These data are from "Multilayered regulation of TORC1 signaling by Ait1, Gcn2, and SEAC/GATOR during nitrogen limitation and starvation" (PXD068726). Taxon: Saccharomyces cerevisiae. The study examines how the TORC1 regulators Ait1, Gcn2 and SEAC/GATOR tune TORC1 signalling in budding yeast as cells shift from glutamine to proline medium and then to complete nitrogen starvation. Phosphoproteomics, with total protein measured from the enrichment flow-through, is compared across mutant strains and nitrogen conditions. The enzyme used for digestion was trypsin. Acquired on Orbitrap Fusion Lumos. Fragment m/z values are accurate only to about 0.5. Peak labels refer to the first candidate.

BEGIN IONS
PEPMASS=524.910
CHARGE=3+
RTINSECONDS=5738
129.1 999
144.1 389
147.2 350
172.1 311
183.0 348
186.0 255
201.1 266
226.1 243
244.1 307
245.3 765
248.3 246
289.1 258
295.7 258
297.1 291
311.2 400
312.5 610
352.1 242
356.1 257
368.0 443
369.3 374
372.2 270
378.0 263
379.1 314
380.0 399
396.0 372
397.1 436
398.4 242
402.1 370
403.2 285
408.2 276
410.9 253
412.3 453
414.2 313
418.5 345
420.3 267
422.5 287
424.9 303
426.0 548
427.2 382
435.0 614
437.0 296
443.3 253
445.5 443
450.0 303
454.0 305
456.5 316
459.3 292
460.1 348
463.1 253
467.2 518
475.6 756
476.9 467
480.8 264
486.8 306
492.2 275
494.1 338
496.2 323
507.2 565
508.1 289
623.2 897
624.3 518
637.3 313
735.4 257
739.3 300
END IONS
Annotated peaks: 129.1 -> y1-18, 147.2 -> y1, 248.3 -> y2, 379.1 -> y3, 418.5 -> b7^2, 623.2 -> y5 or b5
Call: IKVDS[+79.9663]PDDPFMTK
Match probability: 99%
Modifications: phosphorylation on S5
Explained intensity: 13%
Bond coverage: 4 of 12
Protein match: Mediator of RNA polymerase II transcription subunit 15 (GAL11, P19659)
Protein positions: 1030-1042
Taxon: Saccharomyces cerevisiae
Neutral mass: 1571.708 Da
Residues the ladder does not order: I1-D7, D8-F10